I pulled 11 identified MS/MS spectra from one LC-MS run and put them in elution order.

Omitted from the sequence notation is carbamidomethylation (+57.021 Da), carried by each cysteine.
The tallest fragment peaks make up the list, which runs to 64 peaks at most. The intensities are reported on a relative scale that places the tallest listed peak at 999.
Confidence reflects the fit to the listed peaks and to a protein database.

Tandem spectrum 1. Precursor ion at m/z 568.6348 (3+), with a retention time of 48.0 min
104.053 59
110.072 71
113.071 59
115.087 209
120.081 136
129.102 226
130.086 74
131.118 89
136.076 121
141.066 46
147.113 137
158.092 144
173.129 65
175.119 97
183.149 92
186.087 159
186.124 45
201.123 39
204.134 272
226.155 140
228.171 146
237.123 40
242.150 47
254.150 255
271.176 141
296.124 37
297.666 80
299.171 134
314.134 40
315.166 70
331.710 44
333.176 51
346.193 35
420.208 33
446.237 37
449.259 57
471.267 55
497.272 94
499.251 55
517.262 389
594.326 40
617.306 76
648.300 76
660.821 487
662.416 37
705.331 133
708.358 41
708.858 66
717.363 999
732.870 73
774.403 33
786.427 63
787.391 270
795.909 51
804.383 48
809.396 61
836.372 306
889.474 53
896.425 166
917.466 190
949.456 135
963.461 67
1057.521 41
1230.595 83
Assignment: LR[Deamidated]ISNRPAFMPSEGK
Reliability: almost certain, 99%
Fragment ions:
  717.36 y13(2+)
  660.82 y12(2+)
  517.26 y5
  204.13 y2
  787.39 y14-NH3(2+)
  254.15 b2-NH3
  129.10 y1-H2O
  271.18 b2
  147.11 y1
  120.08 imm. F
  648.30 y6
  617.31 y11(2+)
  130.09 y1-NH3
  315.17 y3-H2O
  963.46 y9
  708.86 y13-H2O(2+)+i
  173.13 internal-IS-CO
  104.05 imm. M
  499.25 y5-H2O
  471.27 internal-ISNR
  333.18 y3
  795.91 y14(2+)
  186.12 y2-H2O
  708.36 y13-H2O(2+)
  594.33 b10(2+)
  314.13 internal-PSE
  201.12 internal-IS
  296.12 internal-PSE-H2O
  420.21 y4

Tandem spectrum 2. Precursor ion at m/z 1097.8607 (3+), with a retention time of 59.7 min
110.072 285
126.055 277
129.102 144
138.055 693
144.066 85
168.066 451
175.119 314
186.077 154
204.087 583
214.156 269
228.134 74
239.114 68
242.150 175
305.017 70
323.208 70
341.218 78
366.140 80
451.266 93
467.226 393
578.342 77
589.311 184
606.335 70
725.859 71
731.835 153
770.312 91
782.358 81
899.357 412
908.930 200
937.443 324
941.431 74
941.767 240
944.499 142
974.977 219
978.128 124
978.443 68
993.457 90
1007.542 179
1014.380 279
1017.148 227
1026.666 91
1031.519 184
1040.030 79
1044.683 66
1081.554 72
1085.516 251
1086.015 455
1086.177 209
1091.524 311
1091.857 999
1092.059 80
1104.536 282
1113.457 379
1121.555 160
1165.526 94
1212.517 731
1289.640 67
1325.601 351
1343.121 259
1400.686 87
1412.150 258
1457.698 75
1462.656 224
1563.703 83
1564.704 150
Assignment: QIVQHGGQLCPAQGPGVTHIVVDEGMDYER via the M+1 peak
Reliability: highly likely, 90%
Fragment ions:
  1091.86 prec-NH3(3+)
  1212.52 y10
  1086.02 y20(2+)+i
  899.36 y7
  467.23 y3
  1113.46 y9
  1325.60 y11
  937.44 y17(2+)
  175.12 y1
  1091.52 prec-H2O(3+)
  110.07 imm. H
  1014.38 y8
  214.16 a2
  1343.12 y25(2+)
  1085.52 y20(2+)
  1017.15 y28(3+)
  1462.66 y12
  974.98 b19-NH3(2+)
  908.93 y16(2+)
  589.31 b5-NH3
  1031.52 b20-NH3(2+)
  242.15 b2
  1121.56 b10
  731.84 y12(2+)
  1564.70 y13+i
  944.50 b9-NH3
  1165.53 y21(2+)
  451.27 b4-H2O
  770.31 y6
  1400.69 b13-NH3
  1563.70 y13
  782.36 y13(2+)
  1040.03 b20(2+)
  341.22 b3
  578.34 a5
  1457.70 b14-NH3
  228.13 internal-VQ
  323.21 b3-H2O
  606.34 b5
  239.11 internal-TH
  1289.64 b12

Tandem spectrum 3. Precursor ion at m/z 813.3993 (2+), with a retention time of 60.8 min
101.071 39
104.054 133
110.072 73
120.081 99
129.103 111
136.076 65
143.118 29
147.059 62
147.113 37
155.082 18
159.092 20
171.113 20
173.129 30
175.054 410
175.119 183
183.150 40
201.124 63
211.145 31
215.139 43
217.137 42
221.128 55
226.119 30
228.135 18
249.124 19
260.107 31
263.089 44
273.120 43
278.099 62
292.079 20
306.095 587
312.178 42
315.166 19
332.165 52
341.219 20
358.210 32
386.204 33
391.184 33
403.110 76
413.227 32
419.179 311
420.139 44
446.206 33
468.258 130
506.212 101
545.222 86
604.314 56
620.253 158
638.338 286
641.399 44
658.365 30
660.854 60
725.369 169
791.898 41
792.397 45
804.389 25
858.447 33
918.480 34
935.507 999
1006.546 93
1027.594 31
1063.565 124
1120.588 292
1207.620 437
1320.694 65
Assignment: [Carbamyl]-MMLSGGAPLSPQTHR
Reliability: almost certain, 99%
Fragment ions:
  935.51 y8
  306.10 b2
  1207.62 y12
  175.05 b1
  419.18 b3
  1120.59 y11
  638.34 y5
  175.12 y1
  725.37 y6
  620.25 b6
  104.05 imm. M
  468.26 y8(2+)
  1063.57 y10
  506.21 b4
  1006.55 y9
  545.22 b5-H2O
  110.07 imm. H
  1320.69 y13
  201.12 internal-LS
  278.10 a2
  147.06 a1
  660.85 y13(2+)
  604.31 y12(2+)
  332.17 internal-MLS
  273.12 internal-SGGA
  312.18 y2
  183.15 internal-PL-CO
  101.07 imm. Q
  918.48 y8-NH3
  391.18 a3
  413.23 y3
  211.15 internal-PL
  226.12 internal-PQ
  173.13 internal-LS-CO
  804.39 prec-H2O(2+)
  315.17 internal-LSGG

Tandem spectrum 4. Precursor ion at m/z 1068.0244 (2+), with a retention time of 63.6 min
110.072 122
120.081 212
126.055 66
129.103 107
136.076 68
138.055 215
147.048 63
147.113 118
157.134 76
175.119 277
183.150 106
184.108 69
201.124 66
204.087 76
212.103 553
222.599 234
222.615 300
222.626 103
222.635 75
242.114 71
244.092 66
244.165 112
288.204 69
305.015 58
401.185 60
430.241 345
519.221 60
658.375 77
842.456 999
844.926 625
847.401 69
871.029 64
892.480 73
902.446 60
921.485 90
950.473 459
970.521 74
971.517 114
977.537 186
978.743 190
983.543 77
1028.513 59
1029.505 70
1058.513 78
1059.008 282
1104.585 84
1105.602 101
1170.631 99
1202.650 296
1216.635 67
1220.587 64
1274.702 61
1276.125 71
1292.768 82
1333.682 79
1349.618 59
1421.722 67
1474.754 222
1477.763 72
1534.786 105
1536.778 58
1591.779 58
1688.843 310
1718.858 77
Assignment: YAPNPGGGSYSLQPSPCLLR via the M+1 peak
Reliability: highly likely, 90%
Fragment ions:
  842.46 y7
  844.93 y16(2+)
  212.10 internal-PGG
  950.47 y18(2+)
  1688.84 y16
  1059.01 prec-NH3(2+)
  175.12 y1
  971.52 y8+i
  1534.79 y14
  1170.63 y10
  1333.68 y11
  1058.51 prec-H2O(2+)
  658.38 y5
  970.52 y8
  1477.76 y13
  288.20 y2
  136.08 imm. Y
  519.22 internal-PGGGSY
  1591.78 y15

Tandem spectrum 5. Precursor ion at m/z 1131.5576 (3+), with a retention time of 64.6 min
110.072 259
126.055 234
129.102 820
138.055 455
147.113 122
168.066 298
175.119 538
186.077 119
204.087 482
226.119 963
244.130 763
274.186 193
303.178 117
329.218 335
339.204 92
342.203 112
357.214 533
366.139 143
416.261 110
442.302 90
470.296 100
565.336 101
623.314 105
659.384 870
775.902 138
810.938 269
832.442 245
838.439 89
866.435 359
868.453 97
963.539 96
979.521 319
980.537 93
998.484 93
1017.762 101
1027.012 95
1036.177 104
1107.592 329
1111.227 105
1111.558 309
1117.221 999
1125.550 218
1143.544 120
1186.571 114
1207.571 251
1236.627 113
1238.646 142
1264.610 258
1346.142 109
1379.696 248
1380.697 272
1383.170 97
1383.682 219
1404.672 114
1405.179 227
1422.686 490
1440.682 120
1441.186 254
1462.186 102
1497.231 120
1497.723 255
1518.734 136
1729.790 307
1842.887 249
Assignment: GSVILDSGHLSTASSSDDLKGEEGSFR[Deamidated]GSVLQR
Reliability: almost certain, 98%
Fragment ions:
  226.12 b3-H2O
  659.38 y6
  244.13 b3
  175.12 y1
  357.21 b4
  1422.69 y13
  866.44 b9
  329.22 a4
  1107.59 y10
  979.52 b10
  1729.79 b18
  110.07 imm. H
  1207.57 y23(2+)
  1842.89 b19
  832.44 y15(2+)
  1405.18 y27(2+)+i
  1125.55 prec-H2O(3+)
  1238.65 b13
  775.90 y14(2+)
  1518.73 y29(2+)
  1143.54 b23(2+)
  303.18 y2
  1404.67 y27(2+)
  1236.63 y11
  342.20 internal-ILD
  416.26 y3
  1462.19 y28(2+)
  470.30 b5
  963.54 y8
  339.20 b4-H2O
  442.30 a5
  838.44 a9

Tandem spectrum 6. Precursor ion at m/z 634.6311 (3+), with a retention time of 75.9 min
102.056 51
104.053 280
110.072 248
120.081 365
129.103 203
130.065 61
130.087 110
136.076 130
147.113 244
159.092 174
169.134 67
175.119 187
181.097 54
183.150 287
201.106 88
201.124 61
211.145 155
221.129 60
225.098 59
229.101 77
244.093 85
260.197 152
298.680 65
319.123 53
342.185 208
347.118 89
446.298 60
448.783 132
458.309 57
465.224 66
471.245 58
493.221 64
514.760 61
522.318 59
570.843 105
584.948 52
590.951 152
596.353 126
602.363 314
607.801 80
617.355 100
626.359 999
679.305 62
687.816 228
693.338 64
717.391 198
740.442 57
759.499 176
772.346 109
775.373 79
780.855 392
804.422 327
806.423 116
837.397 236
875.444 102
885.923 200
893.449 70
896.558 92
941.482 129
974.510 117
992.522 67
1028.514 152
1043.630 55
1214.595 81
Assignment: MPLWCWSHSN[Deamidated]GSALVR
Reliability: almost certain, 99%
Fragment ions:
  780.86 y13(2+)
  804.42 y8
  602.36 y6
  183.15 internal-PL-CO
  104.05 imm. M
  110.07 imm. H
  837.40 y14(2+)
  687.82 y12(2+)
  342.19 b3
  885.92 y15(2+)
  717.39 y7
  175.12 y1
  159.09 imm. W
  211.15 internal-PL
  590.95 y15(3+)
  1028.51 y10
  941.48 y9
  772.35 y13-NH3(2+)
  347.12 internal-WC
  201.11 a2
  1214.60 y11
  607.80 y11(2+)
  229.10 b2
  679.31 y12-NH3(2+)
  514.76 y10(2+)
  225.10 internal-SH
  471.25 y9(2+)
  458.31 y4
  319.12 internal-WC-CO

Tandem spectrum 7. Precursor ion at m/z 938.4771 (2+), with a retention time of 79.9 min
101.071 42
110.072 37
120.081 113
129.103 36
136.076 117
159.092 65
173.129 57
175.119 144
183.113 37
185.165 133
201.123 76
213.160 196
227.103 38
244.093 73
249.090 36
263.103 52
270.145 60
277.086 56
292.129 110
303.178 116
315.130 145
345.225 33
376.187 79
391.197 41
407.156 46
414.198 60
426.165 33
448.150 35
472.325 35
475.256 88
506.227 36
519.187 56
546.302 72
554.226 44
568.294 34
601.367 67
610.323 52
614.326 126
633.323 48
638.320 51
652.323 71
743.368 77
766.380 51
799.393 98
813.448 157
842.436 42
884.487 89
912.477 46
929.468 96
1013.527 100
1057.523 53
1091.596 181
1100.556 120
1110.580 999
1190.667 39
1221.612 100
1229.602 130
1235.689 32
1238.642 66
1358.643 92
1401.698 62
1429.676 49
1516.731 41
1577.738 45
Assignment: VLFDYQPEAPDELALR
Reliability: almost certain, 99%
Fragment ions:
  1110.58 y10
  213.16 b2
  813.45 y7
  175.12 y1
  185.17 a2
  136.08 imm. Y
  120.08 imm. F
  292.13 internal-YQ
  1013.53 y9
  1221.61 y11-NH3
  929.47 prec-H2O(2+)
  884.49 y8
  475.26 b4
  376.19 internal-LFD
  601.37 y5
  1238.64 y11
  1401.70 y12
  610.32 a5
  263.10 internal-FD
  638.32 b5
  766.38 b6
  407.16 internal-DYQ
  554.23 internal-FDYQ
  101.07 imm. Q
  1516.73 y13
  227.10 internal-PE
  472.33 y4
  426.17 internal-FDY

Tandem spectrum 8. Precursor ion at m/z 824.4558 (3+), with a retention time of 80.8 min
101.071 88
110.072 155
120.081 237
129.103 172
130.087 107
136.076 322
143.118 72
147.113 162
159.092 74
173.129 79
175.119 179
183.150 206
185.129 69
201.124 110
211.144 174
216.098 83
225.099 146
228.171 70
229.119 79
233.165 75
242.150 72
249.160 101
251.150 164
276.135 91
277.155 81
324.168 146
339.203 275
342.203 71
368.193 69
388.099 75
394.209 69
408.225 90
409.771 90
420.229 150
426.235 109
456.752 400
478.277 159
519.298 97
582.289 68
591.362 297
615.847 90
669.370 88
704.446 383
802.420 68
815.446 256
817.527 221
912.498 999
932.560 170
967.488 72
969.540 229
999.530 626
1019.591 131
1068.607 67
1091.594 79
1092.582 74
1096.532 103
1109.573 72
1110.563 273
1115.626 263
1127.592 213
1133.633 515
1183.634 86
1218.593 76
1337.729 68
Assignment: HLQVILLDSNPLQSPPAQVCLK via the M+1 peak
Reliability: highly likely, 90%
Fragment ions:
  912.50 y8
  999.53 y9
  1133.63 b10
  456.75 y8(2+)
  704.45 b6
  591.36 b5
  339.20 internal-PLQ
  1110.56 y10-NH3
  1115.63 b10-H2O
  815.45 y7
  817.53 b7
  1127.59 y10
  183.15 internal-PL-CO
  211.14 internal-PL
  129.10 y1-H2O
  932.56 b8
  251.15 b2
  147.11 y1
  478.28 b4
  110.07 imm. H
  420.23 y3
  1019.59 b9
  201.12 internal-LD-CO
  426.24 internal-PLQS
  130.09 y1-NH3
  519.30 y4
  408.23 y7(2+)
  615.85 b11(2+)
  101.07 imm. Q
  669.37 y12(2+)
  216.10 internal-QS
  229.12 internal-LD
  242.15 internal-LQ
  1109.57 y10-H2O
  342.20 internal-LLD
  394.21 internal-PPAQ
  1337.73 y12

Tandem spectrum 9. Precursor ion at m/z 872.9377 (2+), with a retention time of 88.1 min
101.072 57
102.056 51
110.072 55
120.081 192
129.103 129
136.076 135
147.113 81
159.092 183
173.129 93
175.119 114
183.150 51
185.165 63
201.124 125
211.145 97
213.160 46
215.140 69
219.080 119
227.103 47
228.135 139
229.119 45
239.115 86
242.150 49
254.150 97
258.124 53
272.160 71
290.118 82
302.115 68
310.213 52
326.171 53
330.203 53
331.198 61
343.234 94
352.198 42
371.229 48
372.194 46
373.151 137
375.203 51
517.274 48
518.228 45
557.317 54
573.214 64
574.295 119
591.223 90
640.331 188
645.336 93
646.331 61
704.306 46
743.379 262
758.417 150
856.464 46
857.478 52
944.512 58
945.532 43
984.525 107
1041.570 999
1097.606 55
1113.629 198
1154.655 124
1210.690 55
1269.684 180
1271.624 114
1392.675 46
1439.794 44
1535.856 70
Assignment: SMAWDLPSVLAGPASSR
Reliability: almost certain, 99%
Fragment ions:
  1041.57 y11
  159.09 imm. W
  1269.68 y13
  758.42 y8
  373.15 internal-AWD
  1154.66 y12
  219.08 b2
  574.30 y6
  175.12 y1
  645.34 y7
  591.22 b5
  290.12 b3
  573.21 b5-H2O
  944.51 y10
  326.17 internal-DLP
  857.48 y9
  242.15 internal-LAG
  371.23 internal-SVLA
  517.27 y5
  704.31 b6

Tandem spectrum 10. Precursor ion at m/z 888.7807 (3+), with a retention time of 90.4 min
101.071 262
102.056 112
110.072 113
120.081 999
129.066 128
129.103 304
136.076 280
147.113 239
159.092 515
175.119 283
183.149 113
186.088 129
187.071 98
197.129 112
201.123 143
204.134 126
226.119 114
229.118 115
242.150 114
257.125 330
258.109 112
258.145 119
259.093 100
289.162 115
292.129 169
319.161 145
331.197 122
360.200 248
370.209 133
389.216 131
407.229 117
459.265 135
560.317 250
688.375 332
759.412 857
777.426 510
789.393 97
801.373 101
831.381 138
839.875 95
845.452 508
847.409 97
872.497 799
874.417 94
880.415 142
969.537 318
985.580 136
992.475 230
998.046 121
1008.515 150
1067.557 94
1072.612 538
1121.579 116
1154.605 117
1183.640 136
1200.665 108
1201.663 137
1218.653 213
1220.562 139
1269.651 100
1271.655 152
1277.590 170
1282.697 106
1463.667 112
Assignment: AGQLSYKEDPMGWQSLLAQTVANR via the M+1 peak
Reliability: highly likely, 90%
Fragment ions:
  759.41 y7
  872.50 y8
  1072.61 y10
  159.09 imm. W
  688.38 y6
  257.13 b3
  175.12 y1
  136.08 imm. Y
  101.07 a2
  560.32 y5
  360.20 y3
  992.48 b9
  1277.59 b12
  201.12 internal-LS
  1220.56 b11
  1201.66 y11+i
  985.58 y9
  1183.64 y11-NH3
  459.27 y4
  370.21 b4
  186.09 internal-GQ
  129.07 b2
  258.15 internal-KE
  289.16 y2
  242.15 internal-QL
  102.06 imm. E
  1463.67 b13
  1200.67 y11
  839.88 b15(2+)

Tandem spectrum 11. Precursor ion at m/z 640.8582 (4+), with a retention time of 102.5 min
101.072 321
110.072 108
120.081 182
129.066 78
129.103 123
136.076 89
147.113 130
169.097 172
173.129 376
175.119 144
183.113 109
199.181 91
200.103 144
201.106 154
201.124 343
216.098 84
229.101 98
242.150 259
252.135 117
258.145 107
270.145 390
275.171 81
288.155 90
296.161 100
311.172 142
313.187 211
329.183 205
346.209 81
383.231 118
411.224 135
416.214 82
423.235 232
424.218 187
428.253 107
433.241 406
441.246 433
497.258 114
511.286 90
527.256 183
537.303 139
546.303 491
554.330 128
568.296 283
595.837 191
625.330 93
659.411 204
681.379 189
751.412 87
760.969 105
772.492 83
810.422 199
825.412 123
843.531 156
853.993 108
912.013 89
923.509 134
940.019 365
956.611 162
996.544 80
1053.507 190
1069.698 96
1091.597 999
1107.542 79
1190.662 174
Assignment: QALQLQGDDANSLHLLALLLSAQK
Reliability: almost certain, 99%
Fragment ions:
  441.25 b4
  433.24 y4
  940.02 y18(2+)
  101.07 a1
  423.24 b4-H2O
  313.19 b3
  329.18 y3-NH3
  659.41 y6
  424.22 b4-NH3
  956.61 y9
  843.53 y8
  200.10 b2
  537.30 b5-NH3
  147.11 y1
  554.33 b5
  129.10 y1-H2O
  853.99 y16(2+)
  110.07 imm. H
  258.15 y2-NH3
  760.97 y14(2+)
  296.16 b3-NH3
  1069.70 y10
  772.49 y7
  416.21 y4-NH3
  346.21 y3
  275.17 y2

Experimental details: The material is from Homo sapiens. Digestion was done with trypsin. The experiment used HCD for fragmentation.